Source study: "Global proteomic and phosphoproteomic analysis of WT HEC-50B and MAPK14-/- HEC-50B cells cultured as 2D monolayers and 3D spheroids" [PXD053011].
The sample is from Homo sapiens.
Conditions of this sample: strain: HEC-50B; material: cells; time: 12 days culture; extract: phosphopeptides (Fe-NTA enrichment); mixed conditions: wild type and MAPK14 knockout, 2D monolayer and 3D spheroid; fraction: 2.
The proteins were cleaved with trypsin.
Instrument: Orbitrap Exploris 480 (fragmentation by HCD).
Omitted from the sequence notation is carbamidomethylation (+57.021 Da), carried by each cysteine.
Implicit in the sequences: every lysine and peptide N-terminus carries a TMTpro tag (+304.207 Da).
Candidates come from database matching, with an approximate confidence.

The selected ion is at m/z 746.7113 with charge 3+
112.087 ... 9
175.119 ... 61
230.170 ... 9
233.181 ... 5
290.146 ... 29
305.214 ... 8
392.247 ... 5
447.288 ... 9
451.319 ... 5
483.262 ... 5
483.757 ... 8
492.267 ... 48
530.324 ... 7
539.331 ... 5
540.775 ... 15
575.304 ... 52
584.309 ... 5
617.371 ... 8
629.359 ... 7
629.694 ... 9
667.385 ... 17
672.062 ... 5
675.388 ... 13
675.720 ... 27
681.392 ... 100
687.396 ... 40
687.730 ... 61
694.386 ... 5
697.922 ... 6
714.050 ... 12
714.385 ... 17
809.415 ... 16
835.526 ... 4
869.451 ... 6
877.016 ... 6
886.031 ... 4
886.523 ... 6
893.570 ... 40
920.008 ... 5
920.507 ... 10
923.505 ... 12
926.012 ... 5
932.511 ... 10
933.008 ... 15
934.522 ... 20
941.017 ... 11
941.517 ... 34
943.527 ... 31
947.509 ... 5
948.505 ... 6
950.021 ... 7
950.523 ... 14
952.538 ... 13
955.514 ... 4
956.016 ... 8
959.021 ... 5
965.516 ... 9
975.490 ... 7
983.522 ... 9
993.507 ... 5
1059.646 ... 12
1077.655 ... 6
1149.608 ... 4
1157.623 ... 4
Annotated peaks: [(175.119, "y1"), (290.146, "y2"), (983.522, "y8"), (492.267, "y8^2"), (392.247, "b1"), (869.451, "y7-17"), (965.516, "y8-18"), (483.262, "y8-18^2"), (483.757, "y8-17^2"), (1149.608, "y10-98"), (575.304, "y10-98^2"), (893.570, "b3-98"), (447.288, "b3-98^2"), (1157.623, "b5-98"), (926.012, "b11-98^2"), (714.050, "parent-98^3"), (694.386, "internal PPRLTE"), (112.087, "R-17 immonium"), (305.214, "cleaved tag"), (714.385, "parent-98^3 isotope")]
Peptide call: SKS(ph)PS(ph)PPRLTEDR
Confidence: likely
Next best: SKS(ph)PSPPRLT(ph)EDR (long shot)
Protein: Apoptotic chromatin condensation inducer in the nucleus (ACIN1, Q9UKV3); Species: Homo sapiens; Measured neutral mass: 2237.112 Da